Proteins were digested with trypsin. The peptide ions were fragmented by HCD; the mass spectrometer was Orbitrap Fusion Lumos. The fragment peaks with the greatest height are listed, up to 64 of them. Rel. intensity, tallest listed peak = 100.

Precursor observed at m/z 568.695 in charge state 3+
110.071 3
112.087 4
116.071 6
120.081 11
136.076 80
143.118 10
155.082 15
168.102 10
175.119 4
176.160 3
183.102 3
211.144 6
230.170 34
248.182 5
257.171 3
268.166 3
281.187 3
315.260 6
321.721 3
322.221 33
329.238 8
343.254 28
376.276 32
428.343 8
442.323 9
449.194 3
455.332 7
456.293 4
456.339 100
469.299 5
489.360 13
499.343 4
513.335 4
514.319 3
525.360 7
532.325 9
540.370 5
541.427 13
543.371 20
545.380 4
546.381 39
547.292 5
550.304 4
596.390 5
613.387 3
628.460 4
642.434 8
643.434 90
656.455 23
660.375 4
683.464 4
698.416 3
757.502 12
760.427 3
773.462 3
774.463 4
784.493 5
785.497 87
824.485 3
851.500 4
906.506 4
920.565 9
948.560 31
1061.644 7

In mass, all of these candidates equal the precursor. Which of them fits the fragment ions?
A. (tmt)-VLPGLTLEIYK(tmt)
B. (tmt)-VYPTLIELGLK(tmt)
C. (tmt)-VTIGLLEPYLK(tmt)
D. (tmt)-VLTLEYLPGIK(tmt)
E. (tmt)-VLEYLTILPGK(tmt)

D
b and y ions matched in the spectrum: 4 for A, 4 for B, 4 for C, 12 for D and 7 for E.

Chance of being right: 0.99
Annotated peaks:
136.08  immonium Y
155.08  int(PG)
211.14  int(LP)
230.17  whole tag
268.17  int(LPG)
322.22  y4(2+)
329.24  b1
376.28  y1
442.32  b2
489.36  y2
525.36  b3-H2O
543.37  b3
546.38  y3
628.46  a4
643.43  y4
656.46  b4
757.50  a5
785.50  b5
920.57  a6
948.56  b6
1061.64  b7